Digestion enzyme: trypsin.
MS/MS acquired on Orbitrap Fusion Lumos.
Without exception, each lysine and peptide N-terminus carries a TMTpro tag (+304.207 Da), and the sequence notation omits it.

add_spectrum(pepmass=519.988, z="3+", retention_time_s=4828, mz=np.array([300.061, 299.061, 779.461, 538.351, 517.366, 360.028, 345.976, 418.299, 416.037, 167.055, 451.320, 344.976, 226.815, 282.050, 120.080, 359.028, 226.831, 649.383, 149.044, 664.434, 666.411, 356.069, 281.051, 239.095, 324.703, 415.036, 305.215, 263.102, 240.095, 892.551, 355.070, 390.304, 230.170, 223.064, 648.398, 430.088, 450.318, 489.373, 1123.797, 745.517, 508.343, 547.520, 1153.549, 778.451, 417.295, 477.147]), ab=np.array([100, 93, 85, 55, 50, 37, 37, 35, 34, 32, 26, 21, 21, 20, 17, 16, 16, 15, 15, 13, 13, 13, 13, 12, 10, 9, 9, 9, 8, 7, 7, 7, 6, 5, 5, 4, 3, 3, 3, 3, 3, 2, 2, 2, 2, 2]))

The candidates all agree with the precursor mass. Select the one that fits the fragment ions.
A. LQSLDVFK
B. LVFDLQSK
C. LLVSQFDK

Answer: B
How many b and y ions match? 2 for A, 8 for B and 2 for C.

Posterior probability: 99%
Peak annotations: 779.461 (b4), 538.351 (y2), 517.366 (b2), 418.299 (b1), 451.320 (y1), 120.080 (Imm-F), 649.383 (y3-NH3), 664.434 (b3), 666.411 (y3), 324.703 (y3-H2O(2+)), 305.215 (intact tag), 892.551 (b5), 390.304 (a1), 648.398 (y3-H2O), 489.373 (a2)